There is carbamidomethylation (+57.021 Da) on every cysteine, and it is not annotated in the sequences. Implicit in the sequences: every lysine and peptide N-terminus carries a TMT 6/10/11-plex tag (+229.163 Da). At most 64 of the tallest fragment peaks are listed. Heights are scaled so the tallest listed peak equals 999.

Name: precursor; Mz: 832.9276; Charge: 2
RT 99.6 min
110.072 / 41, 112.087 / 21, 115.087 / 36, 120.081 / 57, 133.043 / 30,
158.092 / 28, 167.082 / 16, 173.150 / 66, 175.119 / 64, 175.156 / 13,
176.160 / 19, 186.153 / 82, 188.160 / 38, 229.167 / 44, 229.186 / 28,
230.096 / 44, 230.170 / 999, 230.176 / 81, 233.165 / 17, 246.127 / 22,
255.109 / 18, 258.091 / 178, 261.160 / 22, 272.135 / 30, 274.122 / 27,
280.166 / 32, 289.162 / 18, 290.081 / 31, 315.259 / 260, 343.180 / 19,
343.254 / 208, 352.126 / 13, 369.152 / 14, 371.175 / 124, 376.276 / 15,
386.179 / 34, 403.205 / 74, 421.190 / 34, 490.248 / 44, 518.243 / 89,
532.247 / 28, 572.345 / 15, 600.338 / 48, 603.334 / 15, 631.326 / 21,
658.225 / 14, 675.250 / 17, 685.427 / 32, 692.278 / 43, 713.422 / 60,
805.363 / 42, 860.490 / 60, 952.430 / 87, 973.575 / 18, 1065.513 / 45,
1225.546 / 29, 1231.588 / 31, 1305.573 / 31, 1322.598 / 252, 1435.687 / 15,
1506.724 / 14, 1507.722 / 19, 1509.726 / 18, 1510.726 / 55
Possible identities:
#1 LPCIFICENNR (confidence 0.99)
Modified residues: only the fixed ones
Calculated mass: 1663.8377 Da
Bonds covered: 10 of 10
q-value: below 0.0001
Protein: Pyruvate dehydrogenase E1 component subunit alpha, somatic form, mitochondrial (PDHA1, P08559)
Location: 216-226
What each peak is:
- 112.087: imm R-NH3
- 120.081: imm F
- 133.043: imm C(cam)
- 158.092: y1-NH3
- 175.119: y1
- 230.170: cleaved tag
- 272.135: y2-NH3
- 289.162: y2
- 315.259: a1
- 343.254: b1
- 371.175: internal-PCI
- 386.179: y3-NH3
- 403.205: y3
- 421.190: internal-CIF
- 518.243: internal-PCIF
- 532.247: y4
- 572.345: a3
- 600.338: b3
- 631.326: internal-PCIFI
- 675.250: y5-NH3
- 685.427: a4
- 692.278: y5
- 713.422: b4
- 805.363: y6
- 860.490: b5
- 952.430: y7
- 973.575: b6
- 1065.513: y8
- 1225.546: y9
- 1305.573: y10-NH3
- 1322.598: y10

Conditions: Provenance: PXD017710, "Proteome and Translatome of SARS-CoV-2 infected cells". Biological source: Homo sapiens. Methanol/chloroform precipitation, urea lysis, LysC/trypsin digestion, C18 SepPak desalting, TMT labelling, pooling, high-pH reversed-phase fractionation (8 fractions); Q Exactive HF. Sample details: run type: fraction series; material: cells; fraction: 7. Protein cleavage by trypsin. Acquisition details: instrument Q Exactive HF, fragmentation HCD.